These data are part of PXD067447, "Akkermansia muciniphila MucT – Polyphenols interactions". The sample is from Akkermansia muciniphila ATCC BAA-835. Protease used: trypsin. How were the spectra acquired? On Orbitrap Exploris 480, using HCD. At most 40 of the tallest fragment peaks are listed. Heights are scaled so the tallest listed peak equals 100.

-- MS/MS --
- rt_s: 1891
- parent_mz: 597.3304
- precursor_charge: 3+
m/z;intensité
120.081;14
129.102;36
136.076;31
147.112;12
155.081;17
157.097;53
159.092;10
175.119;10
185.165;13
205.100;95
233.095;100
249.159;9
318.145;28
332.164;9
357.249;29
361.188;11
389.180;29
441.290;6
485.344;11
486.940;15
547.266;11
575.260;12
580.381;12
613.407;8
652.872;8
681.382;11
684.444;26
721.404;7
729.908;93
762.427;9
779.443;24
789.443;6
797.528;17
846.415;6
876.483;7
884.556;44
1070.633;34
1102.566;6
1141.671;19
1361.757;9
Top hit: TMVPGYAWSLAQKPLK
Probability correct: 0.99
Competing matches: none
Modifications: none; Formula: C84H132N20O21S; Calculated monoisotopic mass: 1788.9597 Da; Mass error: +5.4 ppm; Matched intensity: 80%; Bonds covered: 13 of 15; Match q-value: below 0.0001; Organism: Akkermansia muciniphila; Order not shown by the fragments: T1-M2, P14-L15
Matched peaks: b2 233.095, a2 205.100, y13++ 729.908, y8 884.556, y1-H2O 129.102, y9 1070.633, immonium Y 136.076, internal-PGYA 389.180, y3 357.249, internal-PGY 318.145, y6 684.444, y14++ 779.443, y10 1141.671, y7 797.528, internal-PG 155.081, y13+++ 486.940, internal-PGYAW 575.260, y1 147.112, y4 485.344, y12++ 681.382, immonium W 159.092, b3 332.164, y12 1361.757, y5 613.407, y11++ 652.872